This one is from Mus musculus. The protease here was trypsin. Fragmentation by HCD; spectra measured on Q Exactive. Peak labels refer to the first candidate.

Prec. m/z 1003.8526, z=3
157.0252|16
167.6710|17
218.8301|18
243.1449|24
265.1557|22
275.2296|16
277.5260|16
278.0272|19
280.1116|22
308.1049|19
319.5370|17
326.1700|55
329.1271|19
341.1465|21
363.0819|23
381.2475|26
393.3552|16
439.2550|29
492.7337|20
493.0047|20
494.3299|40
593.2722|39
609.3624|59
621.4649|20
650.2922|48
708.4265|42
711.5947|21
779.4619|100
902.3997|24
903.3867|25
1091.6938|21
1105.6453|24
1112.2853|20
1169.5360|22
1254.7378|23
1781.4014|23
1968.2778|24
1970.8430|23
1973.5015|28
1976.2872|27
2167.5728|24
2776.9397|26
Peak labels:
* 779.46 = b7
* 609.36 = b5
* 326.17 = internal PLD
* 650.29 = y6
* 708.43 = b6
* 494.33 = b4
* 593.27 = y5
* 439.26 = internal PIID
* 381.25 = b3
* 265.16 = y2
* 341.15 = internal PDQ
* 329.13 = internal PAC(+57.02)
Hits:
1. (+57.02)-LPIIDVAPLDIGAPDQEFGLDIGPAC(+57.02)FV (40%)